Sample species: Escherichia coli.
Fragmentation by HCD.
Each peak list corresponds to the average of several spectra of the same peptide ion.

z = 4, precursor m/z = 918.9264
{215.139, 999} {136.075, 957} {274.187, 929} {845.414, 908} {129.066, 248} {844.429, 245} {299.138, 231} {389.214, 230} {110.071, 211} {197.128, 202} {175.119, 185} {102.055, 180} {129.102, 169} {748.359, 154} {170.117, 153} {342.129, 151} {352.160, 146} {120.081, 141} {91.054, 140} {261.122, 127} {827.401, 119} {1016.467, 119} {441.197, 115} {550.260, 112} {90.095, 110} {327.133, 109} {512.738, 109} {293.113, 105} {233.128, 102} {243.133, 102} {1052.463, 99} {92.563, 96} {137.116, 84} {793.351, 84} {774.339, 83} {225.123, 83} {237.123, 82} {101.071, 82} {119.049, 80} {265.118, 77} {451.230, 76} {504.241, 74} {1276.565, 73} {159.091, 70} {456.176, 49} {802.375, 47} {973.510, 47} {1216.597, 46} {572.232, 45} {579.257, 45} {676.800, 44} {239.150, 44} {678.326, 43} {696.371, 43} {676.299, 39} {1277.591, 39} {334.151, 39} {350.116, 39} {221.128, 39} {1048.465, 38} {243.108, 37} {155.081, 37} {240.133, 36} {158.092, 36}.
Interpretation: EIPDEVHVDPYLCTYYYEINN(+0.98)QKPPFN(+0.98)DVR (0.85) / EIPDEVHVDPYLCTYYYEIN(+0.98)NQKPPFN(+0.98)DVR (0.05)
The peaks do not settle the modification site.
Protein: Periplasmic oligopeptide-binding protein OppA (oppA, P23843); Residues: 285-314; Order not shown by the fragments: E1-I2, P3-N20, N21-Q22, P25-F26
Ions assigned for the first candidate: [(101.071, "immonium Q"), (102.055, "a1"), (110.071, "immonium H"), (120.081, "immonium F"), (136.075, "immonium Y"), (158.092, "y1-NH3"), (175.119, "y1"), (215.139, "a2"), (225.123, "b2-H2O"), (233.128, "PY-CO internal"), (237.123, "TY-CO internal"), (243.133, "b2"), (261.122, "PY internal"), (265.118, "TY internal"), (274.187, "y2"), (293.113, "YE internal"), (299.138, "YY-CO internal"), (327.133, "YY internal"), (342.129, "PDE internal"), (352.160, "HVD internal"), (389.214, "y3"), (441.197, "PDEV internal"), (451.230, "VHVD internal"), (456.176, "YYE internal"), (504.241, "y4"), (572.232, "PPFN(+0.98)D internal"), (748.359, "y6"), (802.375, "b7-H2O"), (827.401, "y7-H2O"), (845.414, "y7"), (973.510, "y8"), (1016.467, "b9-H2O"), (1216.597, "y10")]